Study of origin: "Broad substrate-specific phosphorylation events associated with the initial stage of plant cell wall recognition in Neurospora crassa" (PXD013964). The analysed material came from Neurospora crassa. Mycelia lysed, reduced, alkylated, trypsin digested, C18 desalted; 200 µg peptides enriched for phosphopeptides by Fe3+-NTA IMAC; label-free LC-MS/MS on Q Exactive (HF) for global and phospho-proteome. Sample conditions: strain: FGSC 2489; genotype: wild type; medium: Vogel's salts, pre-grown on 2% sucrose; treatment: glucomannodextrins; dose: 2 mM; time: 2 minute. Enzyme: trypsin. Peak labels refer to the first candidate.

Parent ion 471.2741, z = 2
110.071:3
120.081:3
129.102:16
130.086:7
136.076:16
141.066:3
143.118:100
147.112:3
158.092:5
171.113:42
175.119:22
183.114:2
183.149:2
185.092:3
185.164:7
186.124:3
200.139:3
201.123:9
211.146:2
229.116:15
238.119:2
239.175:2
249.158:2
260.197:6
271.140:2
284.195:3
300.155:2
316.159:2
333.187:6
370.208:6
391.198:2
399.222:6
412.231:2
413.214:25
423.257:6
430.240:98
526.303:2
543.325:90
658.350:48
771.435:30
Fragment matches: 175.119 is y1 +R, 333.187 is y3 +SA, 430.240 is y4 +P, 543.325 is y5 +I, 658.350 is y6 +D, 771.435 is y7 +I, 171.113 is b2 +AV, 284.195 is b3 +I, 399.222 is b4 +D, 158.092 is y1-NH3, 316.159 is y3-NH3, 412.231 is y4-H2O, 413.214 is y4-NH3, 526.303 is y5-NH3, 143.118 is a2, 185.092 is PS internal, 201.123 is ID-CO internal, 229.116 is ID internal
Rank 1: AVIDIPSAR (0.99)
Modifications: none; Elemental formula: C41H72N12O13; Theoretical neutral mass: 940.5342 Da; Precursor error: -0.6 ppm; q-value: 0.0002; Protein: RNA binding effector protein Scp160 (NCU03897, V5IM50); Species: Neurospora crassa; Stretches of unproven order: A1-V2, S7-A8